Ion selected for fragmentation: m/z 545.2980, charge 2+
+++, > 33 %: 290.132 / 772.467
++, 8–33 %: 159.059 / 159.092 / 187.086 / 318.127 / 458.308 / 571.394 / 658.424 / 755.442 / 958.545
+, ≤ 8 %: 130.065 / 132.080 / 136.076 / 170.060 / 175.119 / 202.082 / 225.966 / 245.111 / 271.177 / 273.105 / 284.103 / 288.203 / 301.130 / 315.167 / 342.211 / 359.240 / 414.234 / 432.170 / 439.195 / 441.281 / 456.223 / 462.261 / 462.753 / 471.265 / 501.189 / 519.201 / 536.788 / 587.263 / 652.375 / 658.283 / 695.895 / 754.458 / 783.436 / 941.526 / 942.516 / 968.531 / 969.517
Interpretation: MWNSIVALR (99%)
Mods: none
Calculated mass: 1088.5801 Da
Error: +1.2 ppm
Bonds covered: 8 of 8
Source protein: Kynurenine 3-monooxygenase (KMO, A0A2U9CD29)
Protein positions: 461-469
Precursor neutral mass: 1088.581 Da
Residues whose order the peaks leave open: none
Fragment ions:
- y1, 175.119
- y2, 288.203
- y3, 359.240
- y4, 458.308
- y5, 571.394
- y6, 658.424
- y7, 772.467
- y8, 958.545
- b2, 318.127
- b3, 432.170
- b4, 519.201
- y2-NH3, 271.177
- y3-NH3, 342.211
- y4-NH3, 441.281
- y7-H2O, 754.458
- y7-NH3, 755.442
- y8-NH3, 941.526
- y8-NH3 2+, 471.265
- b4-H2O, 501.189
- a2, 290.132
- prec-NH3 2+, 536.788
- NS internal, 202.082
- WN internal, 301.130
- NSI internal, 315.167
- NSIV internal, 414.234
- imm. W, 159.092

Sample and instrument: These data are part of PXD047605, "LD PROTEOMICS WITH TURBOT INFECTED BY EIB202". The specimen is from Scophthalmus maximus. Experimental condition: material: liver lipid droplets; time: 48 hours post-injection; treatment: PBS injection (control). The proteins had been digested by trypsin. How were the spectra acquired? On Q Exactive HF, using HCD.